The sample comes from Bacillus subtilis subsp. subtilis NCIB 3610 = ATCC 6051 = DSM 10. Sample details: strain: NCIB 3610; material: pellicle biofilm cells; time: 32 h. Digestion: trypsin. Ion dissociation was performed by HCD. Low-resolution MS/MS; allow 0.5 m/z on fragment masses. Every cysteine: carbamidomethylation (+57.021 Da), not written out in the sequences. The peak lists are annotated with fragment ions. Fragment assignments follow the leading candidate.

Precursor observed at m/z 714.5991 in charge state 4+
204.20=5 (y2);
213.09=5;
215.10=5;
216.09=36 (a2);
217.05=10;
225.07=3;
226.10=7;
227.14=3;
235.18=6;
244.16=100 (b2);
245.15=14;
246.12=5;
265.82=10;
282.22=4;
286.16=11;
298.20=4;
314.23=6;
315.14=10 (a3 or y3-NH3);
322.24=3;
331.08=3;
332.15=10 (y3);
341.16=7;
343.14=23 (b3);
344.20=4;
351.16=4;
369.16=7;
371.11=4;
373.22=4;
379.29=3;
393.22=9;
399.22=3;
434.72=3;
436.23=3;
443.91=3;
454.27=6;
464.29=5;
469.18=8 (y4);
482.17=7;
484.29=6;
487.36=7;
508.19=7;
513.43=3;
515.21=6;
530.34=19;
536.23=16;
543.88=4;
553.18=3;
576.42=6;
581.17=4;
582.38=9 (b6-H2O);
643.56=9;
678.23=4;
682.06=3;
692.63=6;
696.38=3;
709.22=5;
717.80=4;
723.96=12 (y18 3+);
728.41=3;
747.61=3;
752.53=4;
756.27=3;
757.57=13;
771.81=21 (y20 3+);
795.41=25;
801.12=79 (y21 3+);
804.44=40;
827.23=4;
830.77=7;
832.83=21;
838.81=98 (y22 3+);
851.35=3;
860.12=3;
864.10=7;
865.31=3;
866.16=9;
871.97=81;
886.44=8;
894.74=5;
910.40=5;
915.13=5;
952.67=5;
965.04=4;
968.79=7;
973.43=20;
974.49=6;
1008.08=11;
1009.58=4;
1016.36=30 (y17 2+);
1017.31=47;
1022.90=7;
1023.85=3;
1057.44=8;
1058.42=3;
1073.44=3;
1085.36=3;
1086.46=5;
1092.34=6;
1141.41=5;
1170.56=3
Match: GWVLSGSHPFQFEMGIDRENVHQGK [0.99]
Mods: none
Calculated monoisotopic mass: 2854.3609 Da
Precursor mass error: +2.2 ppm
Share of listed intensity explained: 39%
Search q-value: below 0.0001
Protein match: Uncharacterized HTH-type transcriptional regulator YbfP (ybfP, O31456)
Taxon: Bacillus subtilis
Precursor neutral mass: 2854.367 Da